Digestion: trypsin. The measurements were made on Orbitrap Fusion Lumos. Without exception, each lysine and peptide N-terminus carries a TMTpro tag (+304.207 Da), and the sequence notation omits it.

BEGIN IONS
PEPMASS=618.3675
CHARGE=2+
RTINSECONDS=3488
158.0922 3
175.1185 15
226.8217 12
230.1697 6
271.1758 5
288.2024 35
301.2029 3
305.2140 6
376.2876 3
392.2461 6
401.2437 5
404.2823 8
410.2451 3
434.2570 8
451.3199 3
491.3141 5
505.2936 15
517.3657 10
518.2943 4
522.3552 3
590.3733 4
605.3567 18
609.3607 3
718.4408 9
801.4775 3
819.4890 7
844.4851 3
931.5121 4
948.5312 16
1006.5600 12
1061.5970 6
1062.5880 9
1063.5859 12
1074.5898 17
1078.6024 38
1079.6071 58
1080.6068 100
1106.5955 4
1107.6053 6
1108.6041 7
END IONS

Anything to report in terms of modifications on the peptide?
Modifications to report: none.

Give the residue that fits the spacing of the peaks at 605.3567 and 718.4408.
The peaks are 113.0841 apart, matching leucine or isoleucine (L/I) with residue mass 113.0841.

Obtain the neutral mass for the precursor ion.
In daltons, 1234.720, from (m/z − 1.00728) × 2.

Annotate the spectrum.
* 158.0922 = y1-NH3
* 175.1185 = y1
* 271.1758 = y2-NH3
* 288.2024 = y2
* 305.2140 = whole tag
* 392.2461 = b1
* 491.3141 = b2
* 518.2943 = y4
* 605.3567 = b3
* 609.3607 = parent-H2O++
* 718.4408 = b4
* 801.4775 = b5-H2O
* 819.4890 = b5
* 844.4851 = y7
* 931.5121 = b6-NH3
* 948.5312 = b6

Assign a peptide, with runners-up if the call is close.
SVNITELR - 99%

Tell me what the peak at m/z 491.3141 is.
The annotation at m/z 491.3141 is b2, which stands for the first 2 residues (SV), charge 1+.

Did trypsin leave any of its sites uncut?
Zero missed sites.

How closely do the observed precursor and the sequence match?
Referenced to the computed m/z of 618.3676, the error is -0.1 ppm.

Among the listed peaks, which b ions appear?
b1, b2, b3, b4, b5 and b6.